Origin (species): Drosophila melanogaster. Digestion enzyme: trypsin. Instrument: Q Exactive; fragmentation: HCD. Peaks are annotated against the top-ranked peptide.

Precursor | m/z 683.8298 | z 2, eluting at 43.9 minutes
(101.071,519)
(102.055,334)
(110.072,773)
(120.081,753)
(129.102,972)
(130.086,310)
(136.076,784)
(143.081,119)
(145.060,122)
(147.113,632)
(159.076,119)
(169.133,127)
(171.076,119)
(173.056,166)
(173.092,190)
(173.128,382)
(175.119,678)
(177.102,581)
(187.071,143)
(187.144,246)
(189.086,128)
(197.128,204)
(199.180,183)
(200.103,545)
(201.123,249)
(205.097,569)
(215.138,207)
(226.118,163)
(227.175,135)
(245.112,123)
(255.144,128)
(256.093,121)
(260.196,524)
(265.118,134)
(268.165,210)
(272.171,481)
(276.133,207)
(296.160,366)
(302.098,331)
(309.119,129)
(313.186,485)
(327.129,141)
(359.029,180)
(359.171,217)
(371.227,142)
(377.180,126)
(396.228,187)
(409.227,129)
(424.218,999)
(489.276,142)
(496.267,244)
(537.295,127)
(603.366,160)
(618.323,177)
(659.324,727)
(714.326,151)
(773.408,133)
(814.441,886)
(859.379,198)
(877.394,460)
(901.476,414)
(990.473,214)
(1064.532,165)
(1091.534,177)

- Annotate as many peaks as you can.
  [(110.072, "H immonium"), (120.081, "F immonium"), (136.076, "Y immonium"), (175.119, "y1"), (177.102, "a2"), (205.097, "b2"), (255.144, "y2-NH3"), (272.171, "y2"), (276.133, "b3"), (359.171, "b4-H2O"), (377.180, "b4"), (409.227, "y3"), (496.267, "y4"), (659.324, "y5"), (859.379, "y6-H2O"), (877.394, "y6"), (990.473, "y7"), (1091.534, "y8")]

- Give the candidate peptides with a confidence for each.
  GFATLW(diox)YSHPR
Confidence: fairly confident
Also possible: none

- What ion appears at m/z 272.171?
  m/z 272.171 is assigned as y2, that is, the last 2 residues (PR), charge 1+.

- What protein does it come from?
  Small ribosomal subunit protein uS14 (RpS29, Q9VH69), residues 2 to 12 (not unique: other genes encoding it, 1).

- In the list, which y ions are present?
  y1, y2, y3, y4, y5, y6, y7 and y8.

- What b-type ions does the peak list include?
  b2, b3 and b4.